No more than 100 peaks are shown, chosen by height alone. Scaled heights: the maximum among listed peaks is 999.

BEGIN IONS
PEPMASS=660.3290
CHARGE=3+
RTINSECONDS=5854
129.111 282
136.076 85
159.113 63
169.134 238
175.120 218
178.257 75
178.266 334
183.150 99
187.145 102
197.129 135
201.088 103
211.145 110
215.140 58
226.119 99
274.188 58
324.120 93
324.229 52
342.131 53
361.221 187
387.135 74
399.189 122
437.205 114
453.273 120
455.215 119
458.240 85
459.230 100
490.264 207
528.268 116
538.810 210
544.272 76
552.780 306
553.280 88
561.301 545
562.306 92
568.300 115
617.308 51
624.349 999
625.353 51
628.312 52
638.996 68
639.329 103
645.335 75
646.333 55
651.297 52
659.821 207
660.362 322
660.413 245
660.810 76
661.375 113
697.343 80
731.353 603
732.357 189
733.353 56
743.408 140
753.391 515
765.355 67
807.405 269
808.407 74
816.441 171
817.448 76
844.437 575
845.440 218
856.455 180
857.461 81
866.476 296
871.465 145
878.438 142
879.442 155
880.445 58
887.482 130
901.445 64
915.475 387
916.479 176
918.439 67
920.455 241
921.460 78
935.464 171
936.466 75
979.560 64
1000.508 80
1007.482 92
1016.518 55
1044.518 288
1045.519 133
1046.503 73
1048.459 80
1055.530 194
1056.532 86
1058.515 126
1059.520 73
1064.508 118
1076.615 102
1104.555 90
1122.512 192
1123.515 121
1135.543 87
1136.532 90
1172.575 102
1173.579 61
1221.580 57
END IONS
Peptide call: RISEMGGLAEQM[+15.9949]VAESVR
Conf.: 99%
Calculated monoisotopic mass: 1977.9612 Da | Precursor error: +2.0 ppm | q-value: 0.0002 | From protein: Phosphate-specific transport system accessory protein PhoU (phoU, Q2KCV4) | Location: 20-37 | Taxon: Rhizobium etli | Order taken from the database: R1-M5, M12-V13
Explained peaks: 175.120 y1 +R; 274.188 y2 +V; 361.221 y3 +S; 490.264 y4 +E; 561.301 y5 +A; 807.405 y7 +M[+15.9949]V; 935.464 y8 +Q; 1064.508 y9 +E; 1135.543 y10 +A; 617.308 b5; 731.353 b7 +GG; 844.437 b8 +L; 915.475 b9 +A; 458.240 b9^2; 1044.518 b10 +E; 1172.575 b11 +Q; 544.272 y5-NH3; 743.408 y7-CH4SO; 871.465 y8-CH4SO; 918.439 y8-NH3; 459.230 y8-H2O^2; 1000.508 y9-CH4SO; 1046.503 y9-H2O; 816.441 a8; 887.482 a9; 1016.518 a10; 638.996 precursor-CH4SO^3; 562.306 y5+i; 639.329 precursor-CH4SO^3+i; 732.357 b7+i; 808.407 y7+i; 817.448 a8+i; 845.440 b8+i; 916.479 b9+i; 936.466 y8+i; 1045.519 b10+i; 1173.579 b11+i

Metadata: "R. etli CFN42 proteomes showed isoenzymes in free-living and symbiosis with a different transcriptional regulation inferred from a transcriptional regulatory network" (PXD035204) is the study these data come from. Species of origin: Rhizobium etli CFN 42. Proteins were cut into peptides with trypsin. The instrument in this experiment was LTQ; ions were fragmented by HCD.